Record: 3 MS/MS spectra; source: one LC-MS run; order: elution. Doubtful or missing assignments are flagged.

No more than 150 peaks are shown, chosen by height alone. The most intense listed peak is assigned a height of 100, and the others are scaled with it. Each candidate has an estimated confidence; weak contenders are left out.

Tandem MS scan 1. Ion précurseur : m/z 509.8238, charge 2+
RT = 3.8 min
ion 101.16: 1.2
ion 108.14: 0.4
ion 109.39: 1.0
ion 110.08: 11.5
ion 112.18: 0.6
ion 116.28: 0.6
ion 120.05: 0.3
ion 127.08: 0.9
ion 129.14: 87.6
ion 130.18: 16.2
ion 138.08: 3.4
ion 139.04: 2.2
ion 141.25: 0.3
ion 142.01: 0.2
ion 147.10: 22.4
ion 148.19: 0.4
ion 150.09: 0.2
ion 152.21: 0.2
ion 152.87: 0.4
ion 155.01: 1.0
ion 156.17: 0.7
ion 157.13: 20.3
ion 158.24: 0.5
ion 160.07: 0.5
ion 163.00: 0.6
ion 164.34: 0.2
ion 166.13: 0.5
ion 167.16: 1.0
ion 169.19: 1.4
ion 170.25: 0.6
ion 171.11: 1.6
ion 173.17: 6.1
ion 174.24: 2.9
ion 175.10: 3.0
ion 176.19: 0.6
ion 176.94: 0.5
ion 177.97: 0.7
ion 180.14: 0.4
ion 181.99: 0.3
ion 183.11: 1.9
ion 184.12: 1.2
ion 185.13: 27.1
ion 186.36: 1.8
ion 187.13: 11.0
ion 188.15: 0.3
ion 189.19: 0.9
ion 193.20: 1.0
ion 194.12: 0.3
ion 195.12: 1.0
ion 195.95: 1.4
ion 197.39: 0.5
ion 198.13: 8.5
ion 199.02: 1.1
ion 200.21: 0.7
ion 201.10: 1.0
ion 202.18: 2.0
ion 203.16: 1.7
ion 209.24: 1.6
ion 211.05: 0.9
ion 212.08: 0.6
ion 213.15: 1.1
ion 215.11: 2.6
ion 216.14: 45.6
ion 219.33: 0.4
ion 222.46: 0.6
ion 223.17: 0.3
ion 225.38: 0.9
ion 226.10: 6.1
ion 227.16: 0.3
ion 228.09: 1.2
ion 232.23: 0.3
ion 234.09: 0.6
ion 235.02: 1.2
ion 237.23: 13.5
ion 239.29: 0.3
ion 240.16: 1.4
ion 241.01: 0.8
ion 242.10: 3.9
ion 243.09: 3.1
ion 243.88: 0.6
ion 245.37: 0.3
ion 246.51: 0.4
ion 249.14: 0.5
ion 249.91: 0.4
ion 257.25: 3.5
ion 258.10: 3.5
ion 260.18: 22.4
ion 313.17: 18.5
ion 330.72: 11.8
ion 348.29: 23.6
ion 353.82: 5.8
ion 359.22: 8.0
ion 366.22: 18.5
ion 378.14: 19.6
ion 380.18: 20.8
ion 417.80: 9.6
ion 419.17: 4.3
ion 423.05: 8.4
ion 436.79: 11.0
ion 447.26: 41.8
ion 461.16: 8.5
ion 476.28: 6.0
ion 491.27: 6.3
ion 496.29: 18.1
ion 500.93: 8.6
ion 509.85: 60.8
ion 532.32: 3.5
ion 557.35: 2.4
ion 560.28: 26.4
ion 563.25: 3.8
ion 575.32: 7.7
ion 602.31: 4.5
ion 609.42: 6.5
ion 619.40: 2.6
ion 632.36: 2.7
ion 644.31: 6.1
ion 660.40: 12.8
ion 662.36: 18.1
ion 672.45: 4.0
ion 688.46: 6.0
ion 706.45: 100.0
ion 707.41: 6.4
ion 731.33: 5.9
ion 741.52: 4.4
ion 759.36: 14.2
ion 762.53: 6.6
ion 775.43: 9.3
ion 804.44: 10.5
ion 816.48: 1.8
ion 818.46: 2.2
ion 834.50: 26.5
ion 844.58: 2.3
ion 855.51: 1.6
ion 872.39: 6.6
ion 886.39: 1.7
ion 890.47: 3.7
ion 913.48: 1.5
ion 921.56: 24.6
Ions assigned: y1 at 147.10 | y2 at 260.18 | y3 at 359.22 | y6 at 762.53 | y7 at 890.47 | b2 at 257.25 | b4 at 532.32 | b5 at 660.40 | b5++ at 330.72 | b6 at 759.36 | b7 at 872.39 | y1-H2O at 129.14 | y2-H2O at 242.10 | b6-H2O at 741.52 | a5 at 632.36 | a7 at 844.58 | prec-H2O++ at 500.93
Candidate peptides: {"QKFQKVLK": 0.75, "RRPLHALR": 0.10}
Precursor neutral mass: 1017.633 Da

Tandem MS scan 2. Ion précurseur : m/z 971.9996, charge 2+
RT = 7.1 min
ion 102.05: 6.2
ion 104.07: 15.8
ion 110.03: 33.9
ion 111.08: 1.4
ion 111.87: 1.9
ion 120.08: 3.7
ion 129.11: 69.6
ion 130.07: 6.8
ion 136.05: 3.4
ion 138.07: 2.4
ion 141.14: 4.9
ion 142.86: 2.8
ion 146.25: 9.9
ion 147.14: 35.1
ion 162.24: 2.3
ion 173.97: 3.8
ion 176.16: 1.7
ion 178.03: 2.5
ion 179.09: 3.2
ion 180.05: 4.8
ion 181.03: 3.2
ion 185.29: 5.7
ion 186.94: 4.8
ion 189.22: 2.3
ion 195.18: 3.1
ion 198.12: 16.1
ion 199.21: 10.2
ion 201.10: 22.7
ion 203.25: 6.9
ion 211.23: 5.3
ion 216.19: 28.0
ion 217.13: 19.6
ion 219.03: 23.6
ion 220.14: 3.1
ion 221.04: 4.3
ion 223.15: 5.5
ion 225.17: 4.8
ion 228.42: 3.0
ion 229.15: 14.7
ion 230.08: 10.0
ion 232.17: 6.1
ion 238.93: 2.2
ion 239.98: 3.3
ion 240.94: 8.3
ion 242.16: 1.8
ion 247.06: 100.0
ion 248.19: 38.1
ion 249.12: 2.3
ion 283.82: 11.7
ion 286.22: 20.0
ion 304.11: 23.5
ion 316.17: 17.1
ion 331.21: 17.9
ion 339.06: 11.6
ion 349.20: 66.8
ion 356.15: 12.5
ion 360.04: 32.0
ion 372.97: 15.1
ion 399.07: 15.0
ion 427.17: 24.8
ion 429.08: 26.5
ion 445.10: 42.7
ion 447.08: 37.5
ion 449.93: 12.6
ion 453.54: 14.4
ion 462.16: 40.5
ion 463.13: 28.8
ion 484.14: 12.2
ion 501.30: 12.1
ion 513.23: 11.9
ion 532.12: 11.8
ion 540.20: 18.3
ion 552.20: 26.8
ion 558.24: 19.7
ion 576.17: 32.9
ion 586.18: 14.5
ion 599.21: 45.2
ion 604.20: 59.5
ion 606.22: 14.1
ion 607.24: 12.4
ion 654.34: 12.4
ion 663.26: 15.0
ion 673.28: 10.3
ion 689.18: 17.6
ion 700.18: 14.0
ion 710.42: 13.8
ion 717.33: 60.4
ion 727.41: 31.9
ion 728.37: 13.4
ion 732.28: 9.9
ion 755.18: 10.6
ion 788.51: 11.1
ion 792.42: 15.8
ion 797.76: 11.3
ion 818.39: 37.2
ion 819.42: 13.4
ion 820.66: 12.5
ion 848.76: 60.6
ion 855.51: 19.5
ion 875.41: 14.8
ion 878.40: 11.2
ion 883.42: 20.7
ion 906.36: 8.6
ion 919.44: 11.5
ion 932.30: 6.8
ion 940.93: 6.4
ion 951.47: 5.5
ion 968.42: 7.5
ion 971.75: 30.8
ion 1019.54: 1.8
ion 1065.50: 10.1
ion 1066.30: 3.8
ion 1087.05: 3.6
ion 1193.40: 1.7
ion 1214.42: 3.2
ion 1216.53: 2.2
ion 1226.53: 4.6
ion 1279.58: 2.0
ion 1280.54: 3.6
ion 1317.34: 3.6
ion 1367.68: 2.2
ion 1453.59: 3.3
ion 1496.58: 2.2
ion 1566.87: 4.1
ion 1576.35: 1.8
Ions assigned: y1 at 147.14 | y3 at 349.20 | y4 at 462.16 | y5 at 599.21 | y6 at 727.41 | y7 at 855.51 | y8 at 968.42 | y9 at 1065.50 | y11 at 1280.54 | y12 at 1367.68 | y13 at 1496.58 | y14++ at 792.42 | y16++ at 906.36 | b2 at 247.06 | b3 at 360.04 | b4 at 447.08 | b5 at 576.17 | b6 at 663.26 | b8 at 878.40 | b11 at 1216.53 | y1-H2O at 129.11 | y3-H2O at 331.21 | y6-NH3 at 710.42 | y8-NH3 at 951.47 | b2-H2O at 229.15 | b4-H2O at 429.08 | b5-H2O at 558.24 | b7-H2O at 732.28 | a2 at 219.03 | a13 at 1453.59 | y15++ or b15++ at 848.76 | H immonium at 110.03 | y6 M+1 at 728.37 | y9 M+1 at 1066.30
Candidate peptides: {"MDLSESSKPLQQHLTTK": 0.99}
Modifications: none
Formula: C82H139N23O29S
Calculated monoisotopic mass: 1941.9830 Da
Precursor mass error: +0.9 ppm
Intensity explained: 44%
Bonds covered: 14 of 16
Precursor neutral mass: 1941.985 Da
Residues the ladder does not order: S7-K8

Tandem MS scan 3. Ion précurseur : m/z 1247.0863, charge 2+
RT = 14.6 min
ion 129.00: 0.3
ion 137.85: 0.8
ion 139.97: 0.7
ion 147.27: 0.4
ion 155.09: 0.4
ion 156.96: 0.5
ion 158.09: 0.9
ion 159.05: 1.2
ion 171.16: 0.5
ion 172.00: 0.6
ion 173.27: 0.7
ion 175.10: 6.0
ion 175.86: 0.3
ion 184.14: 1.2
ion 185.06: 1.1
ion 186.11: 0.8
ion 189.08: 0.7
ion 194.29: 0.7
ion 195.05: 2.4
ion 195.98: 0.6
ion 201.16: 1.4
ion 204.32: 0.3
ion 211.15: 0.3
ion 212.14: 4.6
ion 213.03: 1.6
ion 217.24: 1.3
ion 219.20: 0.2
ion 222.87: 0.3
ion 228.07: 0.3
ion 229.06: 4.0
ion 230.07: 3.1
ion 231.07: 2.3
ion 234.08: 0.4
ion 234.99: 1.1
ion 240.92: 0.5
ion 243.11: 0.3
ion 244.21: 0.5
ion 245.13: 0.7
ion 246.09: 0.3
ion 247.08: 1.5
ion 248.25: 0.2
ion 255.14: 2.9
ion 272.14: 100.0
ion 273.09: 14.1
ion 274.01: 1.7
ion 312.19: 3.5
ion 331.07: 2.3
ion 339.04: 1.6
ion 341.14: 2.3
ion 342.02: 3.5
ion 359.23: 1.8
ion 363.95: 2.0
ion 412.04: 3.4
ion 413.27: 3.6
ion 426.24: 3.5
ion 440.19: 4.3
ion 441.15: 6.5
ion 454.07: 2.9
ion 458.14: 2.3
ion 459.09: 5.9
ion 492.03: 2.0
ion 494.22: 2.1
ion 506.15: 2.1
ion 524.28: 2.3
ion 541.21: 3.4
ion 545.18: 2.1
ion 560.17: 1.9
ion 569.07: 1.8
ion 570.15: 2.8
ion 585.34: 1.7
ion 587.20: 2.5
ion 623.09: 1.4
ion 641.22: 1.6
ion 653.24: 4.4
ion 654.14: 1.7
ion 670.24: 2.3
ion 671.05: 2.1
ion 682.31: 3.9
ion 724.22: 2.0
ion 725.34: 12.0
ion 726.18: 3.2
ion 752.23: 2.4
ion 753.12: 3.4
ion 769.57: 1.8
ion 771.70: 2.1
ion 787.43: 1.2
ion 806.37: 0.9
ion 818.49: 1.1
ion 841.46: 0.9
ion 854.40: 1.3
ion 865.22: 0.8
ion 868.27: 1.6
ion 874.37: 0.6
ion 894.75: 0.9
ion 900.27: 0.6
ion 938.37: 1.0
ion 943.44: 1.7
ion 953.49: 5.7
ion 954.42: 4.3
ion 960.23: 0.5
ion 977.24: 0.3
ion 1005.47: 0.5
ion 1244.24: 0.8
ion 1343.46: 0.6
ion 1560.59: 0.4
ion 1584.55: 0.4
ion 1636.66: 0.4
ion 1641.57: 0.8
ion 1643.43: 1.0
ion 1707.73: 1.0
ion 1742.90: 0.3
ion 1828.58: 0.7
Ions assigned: y1 at 175.10 | y2 at 272.14 | y6 at 725.34 | y8 at 953.49 | b2 at 230.07 | b4 at 458.14 | b5 at 587.20 | y2-NH3 at 255.14 | b2-H2O at 212.14 | b3-H2O at 341.14 | b3-NH3 at 342.02 | b4-H2O at 440.19 | b4-NH3 at 441.15 | b5-NH3 at 570.15 | b6-H2O at 670.24 | a3 at 331.07 | y6 M+1 at 726.18 | y8 M+1 at 954.42
Candidate peptides: {"QTEVETVM[+15.9949]SEVSGFPMPQLDPR": 0.85}
Modifications: oxidation on M8
Formula: C106H169N27O38S2
Calculated monoisotopic mass: 2492.1563 Da
Precursor mass error: +0.7 ppm
Intensity explained: 54%
Bonds covered: 7 of 21
Precursor neutral mass: 2492.158 Da
Residues the ladder does not order: Q1-T2, E3-V4, T6-F14, P15-M16, P17-D20

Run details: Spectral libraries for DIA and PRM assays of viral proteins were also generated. For digestion, trypsin was used. For these measurements the instrument was Orbitrap Fusion Lumos. MS2 resolution: low (0.5 m/z tolerance).